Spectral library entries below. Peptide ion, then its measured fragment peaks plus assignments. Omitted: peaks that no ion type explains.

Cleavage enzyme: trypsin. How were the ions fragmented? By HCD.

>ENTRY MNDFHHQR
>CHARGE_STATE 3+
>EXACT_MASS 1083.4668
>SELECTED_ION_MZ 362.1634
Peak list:
mz: 84.045, int: 44 = immonium Q-NH3
mz: 87.056, int: 10 = immonium N
mz: 88.040, int: 9 = immonium D
mz: 101.071, int: 12 = immonium Q
mz: 104.053, int: 98 = immonium M
mz: 110.072, int: 100 = immonium H
mz: 112.087, int: 13 = immonium R-NH3
mz: 120.081, int: 30 = immonium F
mz: 158.093, int: 10 = y1-NH3
mz: 175.119, int: 48 = y1
mz: 202.083, int: 7 = int. ND-CO
mz: 220.622, int: 11 = y3(2+)
mz: 230.077, int: 10 = int. ND
mz: 257.140, int: 6 = int. FH-CO
mz: 275.126, int: 4 = int. HH
mz: 285.136, int: 9 = int. FH
mz: 286.153, int: 4 = y2-NH3
mz: 289.151, int: 33 = y4(2+)
mz: 303.177, int: 31 = y2
mz: 420.200, int: 7 = y6(2+)
mz: 423.210, int: 3 = y3-NH3
mz: 440.237, int: 68 = y3
mz: 468.708, int: 9 = y7-NH3(2+)
mz: 577.295, int: 26 = y4
mz: 724.363, int: 10 = y5
$$$$
Assignment confidence: 0.99

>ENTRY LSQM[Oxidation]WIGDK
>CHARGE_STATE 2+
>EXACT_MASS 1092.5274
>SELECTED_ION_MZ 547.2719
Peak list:
mz: 84.045, int: 8 = immonium Q-NH3
mz: 84.081, int: 10 = immonium K-NH3
mz: 86.097, int: 100 = immonium L/I
mz: 101.071, int: 18 = immonium Q
mz: 129.103, int: 14 = y1-H2O
mz: 130.086, int: 9 = y1-NH3
mz: 147.113, int: 14 = y1
mz: 159.092, int: 10 = immonium W
mz: 173.129, int: 17 = a2
mz: 174.134, int: 3 = a2+i
mz: 183.112, int: 3 = b2-H2O
mz: 201.124, int: 32 = b2
mz: 216.098, int: 8 = int. SQ
mz: 262.139, int: 6 = y2
mz: 276.102, int: 3 = int. QM[Oxidation]
mz: 306.127, int: 3 = int. M[Oxidation]W-CO
mz: 311.172, int: 3 = b3-H2O
mz: 319.161, int: 28 = y3
mz: 334.121, int: 4 = int. M[Oxidation]W
mz: 363.133, int: 4 = int. SQM[Oxidation]
mz: 432.248, int: 14 = y4
mz: 438.209, int: 5 = y7-H2O(2+)
mz: 447.207, int: 4 = int. M[Oxidation]WI
mz: 549.213, int: 2 = int. SQM[Oxidation]W
mz: 618.325, int: 12 = y5
mz: 701.362, int: 17 = y6-CH4SO
mz: 765.359, int: 11 = y6
mz: 829.422, int: 3 = y7-CH4SO
mz: 876.399, int: 2 = y7-NH3
mz: 916.454, int: 8 = y8-CH4SO
mz: 980.451, int: 5 = y8
$$$$
Assignment confidence: 0.99

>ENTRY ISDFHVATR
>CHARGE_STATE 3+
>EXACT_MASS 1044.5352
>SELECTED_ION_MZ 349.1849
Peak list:
mz: 74.060, int: 2 = immonium T
mz: 86.097, int: 100 = immonium L/I
mz: 110.071, int: 40 = immonium H
mz: 112.087, int: 2 = immonium R-NH3
mz: 120.080, int: 28 = immonium F
mz: 158.092, int: 3 = y1-NH3
mz: 173.091, int: 1 = int. AT
mz: 173.128, int: 2 = a2
mz: 175.071, int: 4 = int. SD-CO
mz: 175.118, int: 13 = y1
mz: 201.123, int: 1 = b2
mz: 203.065, int: 5 = int. SD
mz: 209.139, int: 6 = int. HV-CO
mz: 237.133, int: 6 = int. HV
mz: 257.138, int: 4 = int. FH-CO
mz: 259.139, int: 4 = y2-NH3
mz: 276.165, int: 3 = y2
mz: 285.133, int: 9 = int. FH
mz: 292.168, int: 24 = y5(2+)
mz: 330.175, int: 2 = y3-NH3
mz: 347.202, int: 20 = y3
mz: 365.701, int: 5 = y6(2+)
mz: 384.199, int: 2 = int. FHV
mz: 400.159, int: 2 = int. DFH
mz: 423.216, int: 2 = y7(2+)
mz: 446.270, int: 30 = y4
mz: 466.731, int: 2 = y8(2+)
mz: 487.191, int: 3 = int. SDFH
mz: 583.328, int: 11 = y5
mz: 730.396, int: 3 = y6
$$$$
Assignment confidence: 0.99